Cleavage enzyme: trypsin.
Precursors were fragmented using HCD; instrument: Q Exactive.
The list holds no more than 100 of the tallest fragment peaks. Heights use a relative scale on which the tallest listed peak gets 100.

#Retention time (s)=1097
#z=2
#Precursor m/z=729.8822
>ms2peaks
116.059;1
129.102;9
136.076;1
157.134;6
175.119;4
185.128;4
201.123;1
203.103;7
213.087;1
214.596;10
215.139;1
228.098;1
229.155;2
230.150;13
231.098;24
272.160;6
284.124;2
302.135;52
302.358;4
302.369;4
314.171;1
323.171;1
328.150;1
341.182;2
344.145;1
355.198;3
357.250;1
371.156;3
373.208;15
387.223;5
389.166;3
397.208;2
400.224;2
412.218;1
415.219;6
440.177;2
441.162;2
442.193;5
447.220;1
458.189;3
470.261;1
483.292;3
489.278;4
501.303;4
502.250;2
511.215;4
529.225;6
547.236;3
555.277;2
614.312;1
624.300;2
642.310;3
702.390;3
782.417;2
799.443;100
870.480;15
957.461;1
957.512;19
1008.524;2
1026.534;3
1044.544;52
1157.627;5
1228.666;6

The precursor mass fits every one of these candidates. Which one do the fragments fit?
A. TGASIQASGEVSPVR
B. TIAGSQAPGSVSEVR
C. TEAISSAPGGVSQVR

Candidate C.

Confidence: near certain
Fragment annotation:
| m/z | ion |
|---|---|
| 157.134 | internal AI-CO |
| 175.119 | y1 |
| 185.128 | internal AI |
| 201.123 | internal IS |
| 203.103 | a2 |
| 213.087 | b2-H2O |
| 231.098 | b2 |
| 272.160 | internal AIS |
| 284.124 | b3-H2O |
| 302.135 | b3 |
| 314.171 | internal EAI |
| 387.223 | a4 |
| 397.208 | b4-H2O |
| 400.224 | y8++ |
| 415.219 | b4 |
| 489.278 | y4 |
| 502.250 | b5 |
| 642.310 | b7-H2O |
| 702.390 | y7 |
| 782.417 | y8-NH3 |
| 799.443 | y8 |
| 870.480 | y9 |
| 957.512 | y10 |
| 1026.534 | y11-H2O |
| 1044.544 | y11 |
| 1157.627 | y12 |
| 1228.666 | y13 |